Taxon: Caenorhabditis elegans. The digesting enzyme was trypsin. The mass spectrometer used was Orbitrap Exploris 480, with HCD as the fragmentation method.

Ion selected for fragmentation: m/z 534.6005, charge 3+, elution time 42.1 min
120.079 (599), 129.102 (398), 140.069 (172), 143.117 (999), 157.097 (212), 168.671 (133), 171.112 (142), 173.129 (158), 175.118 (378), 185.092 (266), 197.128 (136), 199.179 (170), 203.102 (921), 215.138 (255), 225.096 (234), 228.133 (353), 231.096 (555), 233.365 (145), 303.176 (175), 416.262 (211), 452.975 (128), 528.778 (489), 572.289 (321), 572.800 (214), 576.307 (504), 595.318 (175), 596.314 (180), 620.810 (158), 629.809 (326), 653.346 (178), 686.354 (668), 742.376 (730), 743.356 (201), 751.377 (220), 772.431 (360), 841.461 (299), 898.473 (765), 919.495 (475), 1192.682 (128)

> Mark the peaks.
m/z 175.118: y1 +R
m/z 303.176: y2 +Q
m/z 416.262: y3 +L
m/z 772.431: y6 +ENL
m/z 919.495: y7 +F
m/z 528.778: y8++ +H
m/z 572.289: y9++ +S
m/z 629.809: y10++ +D
m/z 686.354: y11++ +L
m/z 231.096: b2 +TE
m/z 620.810: y10-H2O++
m/z 203.102: a2
m/z 225.096: int SH
m/z 228.133: int NL
m/z 120.079: imm F

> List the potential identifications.
1) TELDSHFENLLQR (0.99)